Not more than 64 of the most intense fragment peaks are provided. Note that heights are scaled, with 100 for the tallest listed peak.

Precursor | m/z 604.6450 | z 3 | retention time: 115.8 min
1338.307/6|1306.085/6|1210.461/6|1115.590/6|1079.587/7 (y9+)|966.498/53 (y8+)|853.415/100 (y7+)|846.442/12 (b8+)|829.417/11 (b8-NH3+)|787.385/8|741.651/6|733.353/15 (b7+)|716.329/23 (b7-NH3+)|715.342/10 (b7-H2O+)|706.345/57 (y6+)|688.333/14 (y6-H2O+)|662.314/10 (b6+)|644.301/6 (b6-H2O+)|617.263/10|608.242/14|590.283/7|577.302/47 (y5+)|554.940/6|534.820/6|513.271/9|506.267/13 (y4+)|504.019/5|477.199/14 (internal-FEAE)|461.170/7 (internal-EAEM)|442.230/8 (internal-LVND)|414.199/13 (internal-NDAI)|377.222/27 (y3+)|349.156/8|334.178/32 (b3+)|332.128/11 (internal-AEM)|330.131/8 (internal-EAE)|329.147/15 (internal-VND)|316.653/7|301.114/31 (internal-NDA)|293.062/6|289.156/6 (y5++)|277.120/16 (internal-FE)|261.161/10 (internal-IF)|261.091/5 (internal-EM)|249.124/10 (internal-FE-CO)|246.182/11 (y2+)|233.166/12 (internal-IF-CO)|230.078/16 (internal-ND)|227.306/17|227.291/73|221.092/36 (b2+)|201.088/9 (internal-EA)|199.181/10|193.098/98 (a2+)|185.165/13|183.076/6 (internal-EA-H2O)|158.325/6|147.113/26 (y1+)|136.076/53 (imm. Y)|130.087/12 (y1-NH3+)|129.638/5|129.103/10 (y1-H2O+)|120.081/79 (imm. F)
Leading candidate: GYLVNDAIIFEAEMVK, probability 0.99
Mods: none | Formula: C83H130N18O25S | Theoretical neutral mass: 1810.9175 Da | Mass error: -2.4 ppm | Observed mass: 1810.913 Da | Order taken from the database: G1-Y2, V4-D6

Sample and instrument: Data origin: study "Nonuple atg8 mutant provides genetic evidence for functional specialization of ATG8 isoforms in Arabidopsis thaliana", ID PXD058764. Material from Arabidopsis thaliana was analysed. Recorded for this sample: strain: Col-0; material: seedlings, 7-day-old; extract: streptavidin pull-down of biotinylated proteins, on-bead trypsin digest. Peptides were produced with trypsin as the protease. Instrument and fragmentation method: Orbitrap Exploris 480, HCD.